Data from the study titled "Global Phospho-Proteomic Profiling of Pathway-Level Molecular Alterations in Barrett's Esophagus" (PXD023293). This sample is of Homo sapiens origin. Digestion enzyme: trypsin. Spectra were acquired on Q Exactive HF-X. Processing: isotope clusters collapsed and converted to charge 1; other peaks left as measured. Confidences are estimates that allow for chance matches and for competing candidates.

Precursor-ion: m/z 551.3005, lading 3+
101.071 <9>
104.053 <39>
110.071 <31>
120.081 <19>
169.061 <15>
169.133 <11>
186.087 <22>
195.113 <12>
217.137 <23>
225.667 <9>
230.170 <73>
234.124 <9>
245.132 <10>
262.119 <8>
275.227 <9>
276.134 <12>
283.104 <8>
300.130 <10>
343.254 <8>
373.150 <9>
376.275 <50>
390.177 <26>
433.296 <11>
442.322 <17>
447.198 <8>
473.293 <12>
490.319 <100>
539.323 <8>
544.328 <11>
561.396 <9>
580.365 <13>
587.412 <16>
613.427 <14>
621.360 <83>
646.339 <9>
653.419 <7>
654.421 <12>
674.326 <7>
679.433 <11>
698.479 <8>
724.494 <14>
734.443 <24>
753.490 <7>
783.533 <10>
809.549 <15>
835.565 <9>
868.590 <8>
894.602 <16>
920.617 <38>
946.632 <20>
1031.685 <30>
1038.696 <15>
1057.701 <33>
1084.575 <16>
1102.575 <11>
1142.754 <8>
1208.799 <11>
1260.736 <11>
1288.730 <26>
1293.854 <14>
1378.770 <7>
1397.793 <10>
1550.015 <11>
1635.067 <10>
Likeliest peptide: GQNFQVLMIMNK(tmt)
Est. probability: 99%
PTMs: a TMT 6/10/11-plex tag on K12; Molecular formula: C70[13C]4H123N18[15N]O19S2; Theoretical neutral mass: 1650.8789 Da; Share of listed intensity explained: 44%; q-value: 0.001; Precursor neutral mass: 1650.880 Da
Peak assignments:
490.319	y2+
621.360	y3+
230.170	intact tag
376.275	y1+
104.053	M immonium
390.177	internal QNF
734.443	y4+
186.087	b2+
120.081	F immonium
169.061	b2-NH3+
473.293	y2-NH3+
300.130	b3+
101.071	Q immonium
447.198	b4+
283.104	b3-NH3+
539.323	y7++
674.326	b6+